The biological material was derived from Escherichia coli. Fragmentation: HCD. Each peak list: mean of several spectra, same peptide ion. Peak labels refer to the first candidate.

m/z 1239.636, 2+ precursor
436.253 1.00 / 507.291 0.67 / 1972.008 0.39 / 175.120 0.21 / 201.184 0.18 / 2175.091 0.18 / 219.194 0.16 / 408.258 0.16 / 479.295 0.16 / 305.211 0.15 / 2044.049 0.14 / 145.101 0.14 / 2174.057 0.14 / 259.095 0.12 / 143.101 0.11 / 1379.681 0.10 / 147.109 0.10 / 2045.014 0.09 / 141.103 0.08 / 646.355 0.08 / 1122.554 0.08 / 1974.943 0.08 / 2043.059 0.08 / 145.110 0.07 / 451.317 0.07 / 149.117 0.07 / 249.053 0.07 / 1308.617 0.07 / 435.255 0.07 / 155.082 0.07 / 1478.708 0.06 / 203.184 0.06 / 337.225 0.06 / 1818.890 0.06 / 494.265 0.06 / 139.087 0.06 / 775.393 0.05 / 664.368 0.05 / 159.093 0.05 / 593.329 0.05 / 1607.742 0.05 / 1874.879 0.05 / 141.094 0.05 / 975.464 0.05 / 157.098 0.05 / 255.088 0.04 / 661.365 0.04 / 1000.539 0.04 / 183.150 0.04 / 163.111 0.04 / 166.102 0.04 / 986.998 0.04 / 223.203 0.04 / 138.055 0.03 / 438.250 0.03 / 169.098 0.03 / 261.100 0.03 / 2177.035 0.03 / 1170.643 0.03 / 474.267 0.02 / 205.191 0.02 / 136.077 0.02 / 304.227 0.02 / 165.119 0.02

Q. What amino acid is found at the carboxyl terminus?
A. Arginine, R.

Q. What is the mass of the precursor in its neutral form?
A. 2477.257 Da, the result of (m/z minus 1.00728) times 2.

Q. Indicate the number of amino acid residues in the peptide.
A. It has 20 residues.

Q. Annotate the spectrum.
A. y1 175.120 | y4 474.267 | y6 646.355 | y7 775.393 | y9 975.464 | y10 1122.554 | y11 1308.617 | y12 1379.681 | y13 1478.708 | y14 1607.742 | y17 1874.879 | y18 1972.008 | y19 2043.059 | b1 436.253 | b2 507.291 | b4 661.365 | b7 1000.539 | b9 1170.643 | b18 2175.091 | a1 408.258 | a2 479.295 | internal AP-28 141.103 | internal PG 155.082 | internal AP 169.098 | internal EE 259.095 | internal PGPLE 494.265 | internal PGPLEV 593.329 | Imm-W 159.093 | cleaved tag 305.211 | y19 M+1 2044.049

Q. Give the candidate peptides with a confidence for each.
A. (itraq8)-MAPGPLEVAWFAEETAAVER (near certain, 99%)

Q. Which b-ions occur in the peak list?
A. b1, b2, b4, b7, b9 and b18.